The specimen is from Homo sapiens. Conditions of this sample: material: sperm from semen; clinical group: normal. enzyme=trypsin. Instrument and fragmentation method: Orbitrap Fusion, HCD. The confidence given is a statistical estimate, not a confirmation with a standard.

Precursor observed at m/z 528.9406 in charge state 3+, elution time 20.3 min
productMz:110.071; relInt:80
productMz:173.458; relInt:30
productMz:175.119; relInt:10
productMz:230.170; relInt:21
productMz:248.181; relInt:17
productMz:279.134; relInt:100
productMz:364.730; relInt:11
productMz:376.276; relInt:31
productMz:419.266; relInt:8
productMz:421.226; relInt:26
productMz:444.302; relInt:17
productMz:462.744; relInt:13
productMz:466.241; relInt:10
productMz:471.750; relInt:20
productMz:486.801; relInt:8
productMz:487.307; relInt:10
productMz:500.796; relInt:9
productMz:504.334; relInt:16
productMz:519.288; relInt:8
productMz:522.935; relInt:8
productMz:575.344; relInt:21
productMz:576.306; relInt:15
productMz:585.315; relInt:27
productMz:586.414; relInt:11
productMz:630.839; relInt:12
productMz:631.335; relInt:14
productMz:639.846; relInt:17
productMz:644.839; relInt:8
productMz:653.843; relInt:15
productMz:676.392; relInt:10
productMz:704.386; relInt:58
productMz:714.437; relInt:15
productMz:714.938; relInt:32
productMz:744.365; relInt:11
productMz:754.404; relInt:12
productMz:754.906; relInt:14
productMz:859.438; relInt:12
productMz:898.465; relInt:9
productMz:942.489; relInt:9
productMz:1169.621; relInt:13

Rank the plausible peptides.
[TMT6plex]-TIMEHTLNHPY [99%]

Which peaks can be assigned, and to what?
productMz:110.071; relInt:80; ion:immonium H
productMz:173.458; relInt:30; ion:unknown
productMz:175.119; relInt:10; ion:unknown
productMz:230.170; relInt:21; ion:whole tag
productMz:248.181; relInt:17; ion:unknown
productMz:279.134; relInt:100; ion:y2
productMz:364.730; relInt:11; ion:unknown
productMz:376.276; relInt:31; ion:unknown
productMz:419.266; relInt:8; ion:unknown
productMz:421.226; relInt:26; ion:b5^2
productMz:444.302; relInt:17; ion:b2
productMz:462.744; relInt:13; ion:b6-18^2
productMz:466.241; relInt:10; ion:int HTLN
productMz:471.750; relInt:20; ion:b6^2
productMz:486.801; relInt:8; ion:unknown
productMz:487.307; relInt:10; ion:unknown
productMz:500.796; relInt:9; ion:unknown
productMz:504.334; relInt:16; ion:unknown
productMz:519.288; relInt:8; ion:b7-18^2
productMz:522.935; relInt:8; ion:p-18^3
productMz:575.344; relInt:21; ion:b3
productMz:576.306; relInt:15; ion:b8-18^2
productMz:585.315; relInt:27; ion:b8^2
productMz:586.414; relInt:11; ion:unknown
productMz:630.839; relInt:12; ion:unknown
productMz:631.335; relInt:14; ion:unknown
productMz:639.846; relInt:17; ion:unknown
productMz:644.839; relInt:8; ion:b9-18^2
productMz:653.843; relInt:15; ion:b9^2
productMz:676.392; relInt:10; ion:a4
productMz:704.386; relInt:58; ion:b4
productMz:714.437; relInt:15; ion:unknown
productMz:714.938; relInt:32; ion:unknown
productMz:744.365; relInt:11; ion:y6
productMz:754.404; relInt:12; ion:unknown
productMz:754.906; relInt:14; ion:unknown
productMz:859.438; relInt:12; ion:unknown
productMz:898.465; relInt:9; ion:unknown
productMz:942.489; relInt:9; ion:b6
productMz:1169.621; relInt:13; ion:b8

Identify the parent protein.
Carboxypeptidase A1 (CPA1, P15085), residues 409 to 419 (shared; other genes: 1).

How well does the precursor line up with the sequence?
We calculate m/z 528.9396, so the error is +1.9 ppm.

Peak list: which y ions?
y2 and y6.